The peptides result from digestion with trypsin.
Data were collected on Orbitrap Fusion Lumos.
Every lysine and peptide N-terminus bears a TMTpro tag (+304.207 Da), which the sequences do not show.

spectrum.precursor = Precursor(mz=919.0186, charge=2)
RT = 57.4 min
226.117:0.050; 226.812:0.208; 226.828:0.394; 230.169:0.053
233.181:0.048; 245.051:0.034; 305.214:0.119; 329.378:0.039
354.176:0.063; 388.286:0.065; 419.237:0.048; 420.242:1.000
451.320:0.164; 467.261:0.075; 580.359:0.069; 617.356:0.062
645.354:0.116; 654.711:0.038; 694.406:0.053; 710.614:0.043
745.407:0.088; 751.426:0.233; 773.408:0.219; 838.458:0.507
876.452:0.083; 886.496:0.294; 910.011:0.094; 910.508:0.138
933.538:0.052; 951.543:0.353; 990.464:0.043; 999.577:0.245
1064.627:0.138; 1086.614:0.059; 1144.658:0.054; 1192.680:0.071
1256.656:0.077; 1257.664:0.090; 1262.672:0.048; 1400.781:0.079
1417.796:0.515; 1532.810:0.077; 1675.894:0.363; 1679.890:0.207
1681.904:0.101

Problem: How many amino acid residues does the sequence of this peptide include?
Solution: Residues: 11.

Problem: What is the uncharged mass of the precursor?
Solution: It is 1836.023 Da, since (m/z − 1.00728) × 2 gives that value.

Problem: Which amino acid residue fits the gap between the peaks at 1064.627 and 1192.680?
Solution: Here the gap is 128.053, a match for glutamine (Q) with its residue mass of 128.059.

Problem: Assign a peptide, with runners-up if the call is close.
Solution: DPQQIISGNEK
Probability: 99%
Close rivals: -

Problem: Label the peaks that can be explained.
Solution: int. PQ (226.117) | intact tag (305.214) | int. PQQ (354.176) | b1 (420.242) | y1 (451.320) | int. PQQI (467.261) | y2 (580.359) | a3 (617.356) | b3 (645.354) | y3 (694.406) | y4 (751.426) | b4 (773.408) | y5 (838.458) | b5 (886.496) | parent-H2O²⁺ (910.011) | parent-NH3²⁺ (910.508) | y6-H2O (933.538) | y6 (951.543) | b6 (999.577) | y7 (1064.627) | b7 (1086.614) | y8 (1192.680) | b9 (1257.664) | y10-NH3 (1400.781) | y10 (1417.796)

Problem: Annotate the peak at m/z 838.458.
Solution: The m/z 838.458 peak is y5, meaning the last 5 residues (SGNEK), charge 1+.

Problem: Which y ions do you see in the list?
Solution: y1, y2, y3, y4, y5, y6, y7, y8 and y10.

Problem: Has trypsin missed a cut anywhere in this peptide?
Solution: No missed cleavages.